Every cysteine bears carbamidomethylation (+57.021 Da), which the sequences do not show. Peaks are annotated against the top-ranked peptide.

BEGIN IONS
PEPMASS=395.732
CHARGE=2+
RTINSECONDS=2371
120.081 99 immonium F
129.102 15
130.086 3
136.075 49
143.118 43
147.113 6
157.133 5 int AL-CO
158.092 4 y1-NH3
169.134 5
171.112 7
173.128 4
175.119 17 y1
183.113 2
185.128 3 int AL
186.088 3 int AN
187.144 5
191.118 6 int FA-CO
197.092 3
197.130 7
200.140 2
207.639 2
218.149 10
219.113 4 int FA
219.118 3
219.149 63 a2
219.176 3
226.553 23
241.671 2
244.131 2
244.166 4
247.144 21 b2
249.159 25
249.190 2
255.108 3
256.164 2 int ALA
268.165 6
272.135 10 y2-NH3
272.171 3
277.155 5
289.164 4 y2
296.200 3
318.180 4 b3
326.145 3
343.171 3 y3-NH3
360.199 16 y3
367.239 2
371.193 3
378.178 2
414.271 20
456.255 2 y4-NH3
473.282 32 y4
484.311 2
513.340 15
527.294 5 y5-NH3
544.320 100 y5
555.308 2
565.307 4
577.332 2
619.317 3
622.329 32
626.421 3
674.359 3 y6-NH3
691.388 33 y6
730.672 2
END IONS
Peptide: VFALANR
Posterior probability: 99%
Modified residues: none | Formula: C36H59N11O9 | Calculated mass: 789.4497 Da | Share of listed intensity explained: 56% | Backbone bonds with an ion: 6 of 6 | Neutral mass: 789.449 Da | Cleavage: one end was not made by the enzyme

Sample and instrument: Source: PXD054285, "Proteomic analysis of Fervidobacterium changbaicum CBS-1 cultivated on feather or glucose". The sample was prepared from Fervidobacterium changbaicum. Experimental condition: strain: CBS-1; genome: CP026721. Proteolysis was carried out with trypsin. These spectra were measured on Orbitrap Exploris 480.